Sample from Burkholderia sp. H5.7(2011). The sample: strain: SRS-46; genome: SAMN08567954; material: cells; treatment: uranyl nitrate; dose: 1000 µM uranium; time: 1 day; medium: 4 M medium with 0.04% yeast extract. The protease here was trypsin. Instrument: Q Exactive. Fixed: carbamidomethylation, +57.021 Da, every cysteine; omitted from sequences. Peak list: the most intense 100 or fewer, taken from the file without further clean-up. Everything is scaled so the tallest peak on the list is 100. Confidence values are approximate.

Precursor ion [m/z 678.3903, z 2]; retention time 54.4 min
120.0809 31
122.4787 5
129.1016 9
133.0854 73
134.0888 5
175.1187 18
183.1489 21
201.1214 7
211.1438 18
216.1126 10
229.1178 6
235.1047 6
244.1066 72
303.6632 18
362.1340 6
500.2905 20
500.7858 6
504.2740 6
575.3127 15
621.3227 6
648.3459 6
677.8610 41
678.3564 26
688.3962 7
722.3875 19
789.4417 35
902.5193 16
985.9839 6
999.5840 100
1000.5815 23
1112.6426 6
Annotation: y1 175.1187; internal LP-28 183.1489; internal SL 201.1214; internal LP 211.1438; a2 216.1126; b2 244.1066; y9(2+) 500.2905; y4 504.2740; y5 575.3127; y6 688.3962; y7 789.4417; y8 902.5193; y9 999.5840; y9 M+1 1000.5815
What it could be:
1) GWLPLTLASLER | 99%
Modifications: none
Molecular formula: C63H102N16O17
Monoisotopic mass: 1354.7609 Da
Mass error: +3.8 ppm
Intensity explained: 57%
Backbone bonds with an ion: 8 of 11
Order not fixed by the main ion series: G1-W2, S9-E11